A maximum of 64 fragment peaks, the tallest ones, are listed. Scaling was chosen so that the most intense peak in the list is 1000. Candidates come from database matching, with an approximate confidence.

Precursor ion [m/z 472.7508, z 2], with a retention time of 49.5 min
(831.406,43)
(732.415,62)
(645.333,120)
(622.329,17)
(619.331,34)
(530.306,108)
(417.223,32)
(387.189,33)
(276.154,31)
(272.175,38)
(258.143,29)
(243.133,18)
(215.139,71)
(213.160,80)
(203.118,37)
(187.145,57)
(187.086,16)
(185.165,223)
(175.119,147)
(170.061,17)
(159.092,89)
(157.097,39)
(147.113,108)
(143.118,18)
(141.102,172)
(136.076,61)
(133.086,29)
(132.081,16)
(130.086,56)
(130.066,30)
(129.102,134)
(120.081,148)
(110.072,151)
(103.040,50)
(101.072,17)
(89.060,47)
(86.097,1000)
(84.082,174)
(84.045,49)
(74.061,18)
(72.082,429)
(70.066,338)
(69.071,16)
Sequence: IWDLGGQR - 99%
Modified residues: none | Chemical formula: C42H65N13O12 | Share of listed intensity explained: 37% | Bonds covered: 5 of 7 | Order not shown by the fragments: G5-Q7
Peaks accounted for:
84.045  imm(Q-NH3)
86.097  imm(L/I)
101.072  imm(Q)
159.092  imm(W)
175.119  y1
272.175  a2
417.223  y4
530.306  y5
645.333  y6
831.406  y7

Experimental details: The biological source of the sample is Arabidopsis thaliana. The sample: strain: Col-0; material: roots; treatment: naphthyl acetic acid; dose: 5 µM; time: 3 days after treatment (17 days growth); medium: 0.3x Murashige and Skoog, 1% sucrose, liquid; extract: anti-GFP co-immunoprecipitation of crosslinked microsomes. The peptides result from digestion with trypsin. Which instrument? Q Exactive.